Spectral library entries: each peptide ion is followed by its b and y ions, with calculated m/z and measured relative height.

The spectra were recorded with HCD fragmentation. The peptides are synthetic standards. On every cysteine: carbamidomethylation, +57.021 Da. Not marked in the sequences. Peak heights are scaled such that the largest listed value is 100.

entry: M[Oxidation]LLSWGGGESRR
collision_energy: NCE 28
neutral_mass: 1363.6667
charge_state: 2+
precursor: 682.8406
ms2:
  175.119: 82  # y1
  261.127: 76  # b2
  374.211: 96  # b3
  418.252: 100  # y3
  452.723: 24  # y8(2+)
  461.243: 24  # b4
  496.239: 36  # y9(2+)
  552.781: 53  # y10(2+)
  661.338: 31  # y6
  718.359: 64  # y7
  904.438: 33  # y8
  947.429: 16  # b9
  991.470: 52  # y9
  1190.562: 33  # b11

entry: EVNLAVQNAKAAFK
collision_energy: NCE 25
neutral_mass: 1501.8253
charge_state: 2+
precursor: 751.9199
ms2:
  147.113: 11  # y1
  229.118: 9  # b2
  294.181: 26  # y2
  343.161: 60  # b3
  365.218: 8  # y3
  436.255: 12  # y4
  456.245: 22  # b4
  527.282: 44  # b5
  564.350: 10  # y5
  626.351: 8  # b6
  637.864: 98  # y12(2+)
  687.399: 9  # y13(2+)
  749.430: 31  # y7
  877.489: 72  # y8
  976.557: 98  # y9
  1047.595: 100  # y10
  1138.621: 9  # b11
  1160.679: 21  # y11
  1209.659: 27  # b12
  1274.722: 9  # y12
  1356.727: 10  # b13

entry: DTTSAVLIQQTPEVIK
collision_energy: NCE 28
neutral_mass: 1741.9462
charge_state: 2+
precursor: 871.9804
ms2:
  147.113: 27  # y1
  217.082: 10  # b2
  260.197: 12  # y2
  476.199: 10  # b5
  575.267: 30  # b6
  585.361: 67  # y5
  686.408: 37  # y6
  688.351: 27  # b7
  801.435: 22  # b8
  814.467: 29  # y7
  942.525: 65  # y8
  1055.609: 79  # y9
  1168.694: 100  # y10
  1267.762: 51  # y11
  1338.799: 12  # y12

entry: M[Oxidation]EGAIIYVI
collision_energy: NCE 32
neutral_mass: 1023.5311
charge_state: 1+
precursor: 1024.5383
ms2:
  231.170: 2  # y2
  277.085: 32  # b2
  334.107: 34  # b3
  405.144: 100  # b4
  518.228: 57  # b5
  631.312: 16  # b6
  794.375: 7  # b7
  893.444: 3  # b8

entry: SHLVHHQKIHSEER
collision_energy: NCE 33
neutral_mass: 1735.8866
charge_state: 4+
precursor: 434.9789
ms2:
  175.119: 35  # y1
  225.098: 100  # b2
  304.162: 35  # y2
  329.151: 20  # y5(2+)
  338.182: 49  # b3
  388.535: 75  # y9(3+)
  406.560: 13  # b10(3+)
  433.204: 18  # y3
  434.222: 40  # y10(3+)
  437.251: 20  # b4
  467.244: 13  # y11(3+)
  484.265: 24  # b8(2+)
  504.939: 42  # y12(3+)
  520.236: 88  # y4
  574.310: 14  # b5
  582.299: 58  # y9(2+)
  650.829: 18  # y10(2+)
  657.295: 53  # y5
  770.379: 28  # y6
  898.474: 11  # y7

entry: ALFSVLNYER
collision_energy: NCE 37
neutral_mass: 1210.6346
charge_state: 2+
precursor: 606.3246
ms2:
  175.119: 38  # y1
  185.128: 59  # b2
  304.162: 9  # y2
  332.197: 6  # b3
  397.214: 1  # y6(2+)
  419.229: 3  # b4
  467.225: 15  # y3
  581.268: 48  # y4
  694.352: 100  # y5
  793.420: 45  # y6
  880.452: 100  # y7
  1027.521: 66  # y8
  1140.605: 1  # y9

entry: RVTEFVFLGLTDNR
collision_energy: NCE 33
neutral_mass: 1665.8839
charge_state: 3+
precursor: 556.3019
ms2:
  175.119: 14  # y1
  289.162: 25  # y2
  404.189: 9  # y3
  440.240: 4  # b7(2+)
  486.267: 10  # b4
  505.237: 23  # y4
  618.321: 15  # y5
  633.336: 33  # b5
  675.342: 100  # y6
  732.404: 62  # b6
  788.426: 24  # y7
  879.472: 53  # b7
  935.495: 14  # y8
  992.556: 4  # b8
  1049.578: 9  # b9

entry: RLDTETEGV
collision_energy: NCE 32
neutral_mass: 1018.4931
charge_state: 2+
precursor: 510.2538
ms2:
  118.086: 48  # y1
  175.108: 86  # y2
  270.192: 4  # b2
  358.682: 4  # b6(2+)
  385.219: 27  # b3
  405.198: 2  # y4
  486.267: 19  # b4
  615.310: 62  # b5
  716.357: 54  # b6
  845.400: 100  # b7
  902.421: 72  # b8

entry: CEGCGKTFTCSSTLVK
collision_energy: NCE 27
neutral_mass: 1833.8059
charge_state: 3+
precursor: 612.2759
ms2:
  147.113: 12  # y1
  246.181: 3  # y2
  290.081: 20  # b2
  347.102: 9  # b3
  448.231: 6  # y8(2+)
  634.377: 11  # y6
  636.337: 3  # y11(2+)
  664.848: 14  # y12(2+)
  744.863: 14  # y13(2+)
  773.374: 100  # y14(2+)
  794.408: 13  # y7
  837.895: 13  # y15(2+)
  895.455: 16  # y8
  1042.524: 3  # y9
  1143.571: 4  # y10